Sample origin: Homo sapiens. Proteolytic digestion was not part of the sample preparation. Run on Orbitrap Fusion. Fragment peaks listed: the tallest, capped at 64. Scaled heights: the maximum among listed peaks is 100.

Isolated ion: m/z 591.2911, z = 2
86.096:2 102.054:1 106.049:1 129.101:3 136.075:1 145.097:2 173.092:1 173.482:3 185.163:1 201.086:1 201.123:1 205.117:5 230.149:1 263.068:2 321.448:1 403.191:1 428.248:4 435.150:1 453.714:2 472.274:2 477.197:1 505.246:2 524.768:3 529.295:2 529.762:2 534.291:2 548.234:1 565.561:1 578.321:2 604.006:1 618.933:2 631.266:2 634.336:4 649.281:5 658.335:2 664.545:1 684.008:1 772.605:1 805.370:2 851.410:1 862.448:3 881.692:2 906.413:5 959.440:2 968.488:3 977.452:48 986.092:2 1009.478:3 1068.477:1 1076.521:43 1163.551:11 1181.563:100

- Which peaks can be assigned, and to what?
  [(106.049, "y1"), (205.117, "y2"), (634.336, "y6"), (862.448, "y8"), (1009.478, "y9"), (505.246, "y9²⁺"), (173.092, "b2"), (435.150, "b4"), (548.234, "b5"), (649.281, "b6"), (906.413, "b8"), (453.714, "b8²⁺"), (977.452, "b9"), (1076.521, "b10"), (631.266, "b6-H2O"), (959.440, "b9-H2O"), (529.762, "b10-H2O²⁺"), (145.097, "a2"), (1181.563, "precursor"), (201.086, "int. EA"), (230.149, "int. TK"), (263.068, "int. M[Oxidation]D"), (428.248, "int. KEAV"), (472.274, "int. LTKE"), (477.197, "int. TM[Oxidation]DL"), (86.096, "imm(L/I)"), (102.054, "imm(E)")]

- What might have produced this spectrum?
  #1 ATM[Oxidation]DLTKEAVS, very strong, 99%

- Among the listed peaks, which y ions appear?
  y1, y2, y6, y8 and y9.

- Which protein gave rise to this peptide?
  Bridge-like lipid transfer protein family member 3A (BLTP3A, Q6BDS2), residues 1035 to 1045.

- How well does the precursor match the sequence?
  From the calculated m/z, 591.2896, an error of +2.6 ppm follows.